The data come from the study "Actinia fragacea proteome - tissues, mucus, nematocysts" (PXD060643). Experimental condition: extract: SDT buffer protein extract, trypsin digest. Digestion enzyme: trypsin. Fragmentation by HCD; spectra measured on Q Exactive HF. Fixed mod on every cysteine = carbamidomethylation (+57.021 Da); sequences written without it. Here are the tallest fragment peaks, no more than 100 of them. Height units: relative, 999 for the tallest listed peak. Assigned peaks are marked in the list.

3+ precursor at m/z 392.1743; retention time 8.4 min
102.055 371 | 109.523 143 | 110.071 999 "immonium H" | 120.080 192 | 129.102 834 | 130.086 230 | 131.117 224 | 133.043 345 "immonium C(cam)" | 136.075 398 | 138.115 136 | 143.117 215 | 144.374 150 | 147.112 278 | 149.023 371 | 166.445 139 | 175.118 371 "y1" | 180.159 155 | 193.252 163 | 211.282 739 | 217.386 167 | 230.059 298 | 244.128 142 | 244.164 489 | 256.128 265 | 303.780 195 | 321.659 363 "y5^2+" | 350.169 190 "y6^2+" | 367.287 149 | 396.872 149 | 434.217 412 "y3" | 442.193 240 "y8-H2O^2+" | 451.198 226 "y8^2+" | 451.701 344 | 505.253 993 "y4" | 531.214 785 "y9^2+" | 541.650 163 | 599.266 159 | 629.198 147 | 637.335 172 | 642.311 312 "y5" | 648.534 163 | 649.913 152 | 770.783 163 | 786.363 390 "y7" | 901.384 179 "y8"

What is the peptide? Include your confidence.
* ICDSGHAVCR [secure, 99%]

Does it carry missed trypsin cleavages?
Zero missed sites.

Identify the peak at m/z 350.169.
That's y6^2+ at m/z 350.169, in other words the last 6 residues (GHAVCR), charge 2+.

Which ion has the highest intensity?
m/z 110.071 is immonium H: the immonium ion of histidine.